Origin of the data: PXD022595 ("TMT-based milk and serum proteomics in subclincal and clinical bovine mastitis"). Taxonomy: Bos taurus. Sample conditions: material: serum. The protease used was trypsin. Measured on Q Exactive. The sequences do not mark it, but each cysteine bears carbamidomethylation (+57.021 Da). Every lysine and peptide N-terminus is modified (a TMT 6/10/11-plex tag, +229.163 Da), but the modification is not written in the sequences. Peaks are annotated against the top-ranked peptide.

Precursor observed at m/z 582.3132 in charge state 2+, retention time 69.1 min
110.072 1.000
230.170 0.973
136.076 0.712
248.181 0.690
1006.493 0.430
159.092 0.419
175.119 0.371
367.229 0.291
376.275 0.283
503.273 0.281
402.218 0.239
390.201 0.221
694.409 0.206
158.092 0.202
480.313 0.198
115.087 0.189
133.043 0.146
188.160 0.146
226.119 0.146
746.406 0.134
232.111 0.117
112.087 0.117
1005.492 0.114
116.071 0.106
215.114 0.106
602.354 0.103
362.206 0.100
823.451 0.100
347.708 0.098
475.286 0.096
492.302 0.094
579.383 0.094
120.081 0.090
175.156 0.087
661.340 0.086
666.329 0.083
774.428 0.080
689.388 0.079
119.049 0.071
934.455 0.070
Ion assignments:
Imm-R-NH3: 112.087
Imm-C(cam): 133.043
y1-NH3: 158.092
Imm-W: 159.092
y1: 175.119
y2-NH3: 215.114
cleaved tag: 230.170
a1: 362.206
b1: 390.201
a2: 475.286
b3: 602.354
y6: 661.340
b4: 689.388
b5: 746.406
y7: 774.428
Assignment: CIVSGWGR (99%)
PTMs: only the fixed ones
Molecular formula: C48[13C]4H83N14[15N]O13S
Error: -0.1 ppm
Explained intensity: 35%
Cleavages seen: 6 of 7
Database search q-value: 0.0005
Precursor neutral mass: 1162.612 Da